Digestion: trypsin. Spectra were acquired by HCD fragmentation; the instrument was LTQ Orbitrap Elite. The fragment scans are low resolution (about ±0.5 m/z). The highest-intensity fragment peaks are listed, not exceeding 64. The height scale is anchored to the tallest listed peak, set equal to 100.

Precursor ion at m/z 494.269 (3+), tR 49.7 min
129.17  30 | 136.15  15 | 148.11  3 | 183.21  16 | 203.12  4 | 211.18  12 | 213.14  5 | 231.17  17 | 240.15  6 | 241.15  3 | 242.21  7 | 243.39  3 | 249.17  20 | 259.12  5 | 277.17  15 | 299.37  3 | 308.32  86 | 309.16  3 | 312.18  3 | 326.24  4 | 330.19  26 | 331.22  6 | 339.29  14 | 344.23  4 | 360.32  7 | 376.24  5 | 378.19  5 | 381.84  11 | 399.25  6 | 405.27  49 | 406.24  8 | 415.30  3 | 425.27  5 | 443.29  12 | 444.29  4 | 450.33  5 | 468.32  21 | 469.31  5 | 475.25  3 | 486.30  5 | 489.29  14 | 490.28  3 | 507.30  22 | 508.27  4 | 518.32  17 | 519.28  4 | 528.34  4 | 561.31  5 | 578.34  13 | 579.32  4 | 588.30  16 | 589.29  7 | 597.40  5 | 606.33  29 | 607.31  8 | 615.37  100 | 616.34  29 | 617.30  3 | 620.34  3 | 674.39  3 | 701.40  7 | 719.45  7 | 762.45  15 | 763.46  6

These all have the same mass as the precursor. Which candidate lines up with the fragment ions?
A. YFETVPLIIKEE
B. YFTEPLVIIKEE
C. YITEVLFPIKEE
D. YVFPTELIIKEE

Final answer: C, YITEVLFPIKEE. In terms of matched b and y ions, the counts are 5 for A, 5 for B, 13 for C and 6 for D.

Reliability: 0.99
What each peak is: 148.11 = y(1) +E; 405.27 = y(3) +KE; 518.32 = y(4) +I; 615.37 = y(5) +P; 308.32 = y(5) 2+; 762.45 = y(6) +F; 381.84 = y(6) 2+; 378.19 = b(3) +YIT; 507.30 = b(4) +E; 606.33 = b(5) +V; 719.45 = b(6) +L; 597.40 = y(5)-H2O; 489.29 = b(4)-H2O; 588.30 = b(5)-H2O; 701.40 = b(6)-H2O; 249.17 = a(2); 578.34 = a(5); 277.17 = y(2) or b(2); 136.15 = immonium Y; 406.24 = y(3) 13C; 490.28 = b(4)-H2O 13C; 508.27 = b(4) 13C; 519.28 = y(4) 13C; 589.29 = b(5)-H2O 13C; 607.31 = b(5) 13C; 616.34 = y(5) 13C; 763.46 = y(6) 13C